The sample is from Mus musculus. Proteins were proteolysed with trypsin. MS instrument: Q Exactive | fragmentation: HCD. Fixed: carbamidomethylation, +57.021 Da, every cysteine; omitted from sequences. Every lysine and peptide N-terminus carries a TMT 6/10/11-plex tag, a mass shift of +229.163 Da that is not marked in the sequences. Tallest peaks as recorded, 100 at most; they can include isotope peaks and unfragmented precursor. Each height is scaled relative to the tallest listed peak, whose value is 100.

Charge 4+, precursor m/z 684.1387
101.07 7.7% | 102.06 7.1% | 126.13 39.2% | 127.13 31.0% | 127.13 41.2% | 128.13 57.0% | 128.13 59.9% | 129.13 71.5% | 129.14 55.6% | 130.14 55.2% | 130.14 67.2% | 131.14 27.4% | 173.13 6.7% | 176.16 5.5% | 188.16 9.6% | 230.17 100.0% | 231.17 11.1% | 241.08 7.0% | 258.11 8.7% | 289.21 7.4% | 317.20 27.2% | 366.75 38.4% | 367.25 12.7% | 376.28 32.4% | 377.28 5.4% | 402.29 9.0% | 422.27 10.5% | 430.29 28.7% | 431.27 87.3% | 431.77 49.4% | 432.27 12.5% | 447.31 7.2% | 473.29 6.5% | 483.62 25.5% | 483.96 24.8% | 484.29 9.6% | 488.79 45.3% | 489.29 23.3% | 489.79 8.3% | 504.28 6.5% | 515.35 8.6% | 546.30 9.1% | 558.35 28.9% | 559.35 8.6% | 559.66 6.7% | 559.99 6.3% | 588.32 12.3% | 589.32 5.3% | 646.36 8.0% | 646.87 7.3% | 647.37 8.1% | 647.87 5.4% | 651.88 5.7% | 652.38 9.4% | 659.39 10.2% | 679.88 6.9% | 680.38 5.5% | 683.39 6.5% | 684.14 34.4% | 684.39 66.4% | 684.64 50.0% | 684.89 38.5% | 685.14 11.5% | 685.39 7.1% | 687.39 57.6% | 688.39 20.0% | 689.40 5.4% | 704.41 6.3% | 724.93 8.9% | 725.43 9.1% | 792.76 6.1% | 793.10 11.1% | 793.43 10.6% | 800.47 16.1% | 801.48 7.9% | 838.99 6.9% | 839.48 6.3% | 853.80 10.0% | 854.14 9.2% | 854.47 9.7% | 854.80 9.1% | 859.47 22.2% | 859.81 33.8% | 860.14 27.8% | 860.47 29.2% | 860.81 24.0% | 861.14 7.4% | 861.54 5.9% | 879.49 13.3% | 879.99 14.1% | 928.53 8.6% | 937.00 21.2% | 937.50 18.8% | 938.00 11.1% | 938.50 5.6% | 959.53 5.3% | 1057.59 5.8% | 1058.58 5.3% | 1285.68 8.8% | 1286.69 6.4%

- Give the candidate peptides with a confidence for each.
  SIQEIQELDKDDESLRK, 0.99

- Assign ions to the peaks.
  101.07 = immonium Q, 102.06 = immonium E, 126.13 = tag reporter, 127.13 = tag reporter, 127.13 = tag reporter, 128.13 = tag reporter, 128.13 = tag reporter, 129.13 = tag reporter, 129.14 = tag reporter, 130.14 = tag reporter, 130.14 = tag reporter, 131.14 = tag reporter, 230.17 = whole tag, 231.17 = whole tag M+1, 258.11 = internal QE, 289.21 = a1, 317.20 = b1, 366.75 = y4^2, 367.25 = y4^2 M+1, 376.28 = y1, 377.28 = y1 M+1, 402.29 = a2, 422.27 = y5-H2O^2, 430.29 = b2, 431.27 = y5^2, 431.77 = y5^2 M+1, 432.27 = y5^2 M+2, 473.29 = internal DK, 483.62 = y8^3, 483.96 = y8^3 M+1, 484.29 = y8^3 M+2, 488.79 = y6^2, 489.29 = y6^2 M+1, 489.79 = y6^2 M+2, 515.35 = y2-NH3, 546.30 = y7^2, 558.35 = b3, 559.35 = b3 M+1, 559.66 = y10^3, 559.99 = y10^3 M+1, 588.32 = internal DKD, 589.32 = internal DKD M+1, 659.39 = a4, 679.88 = p-NH3^4, 684.14 = p^4, 684.39 = p^4 M+1, 684.64 = p^4 M+2, 684.89 = p^4 M+3, 687.39 = b4, 688.39 = b4 M+1, 689.40 = b4 M+2, 724.93 = y8^2, 725.43 = y8^2 M+1, 800.47 = b5, 801.48 = b5 M+1, 838.99 = y10^2, 839.48 = y10^2 M+1, 861.54 = y5, 879.49 = b11^2, 879.99 = b11^2 M+1, 928.53 = b6, 937.00 = b12^2, 937.50 = b12^2 M+1, 938.00 = b12^2 M+2, 938.50 = b12^2 M+3, 1057.59 = b7, 1058.58 = b7 M+1, 1285.68 = b9, 1286.69 = b9 M+1

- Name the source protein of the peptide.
  Rho GDP-dissociation inhibitor 1 (Arhgdia, Q99PT1), residues 34 to 50.

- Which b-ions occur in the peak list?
  b1, b2, b3, b4, b5, b6, b7, b9, b11 and b12.

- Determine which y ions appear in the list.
  y1, y4, y5, y6, y7, y8 and y10.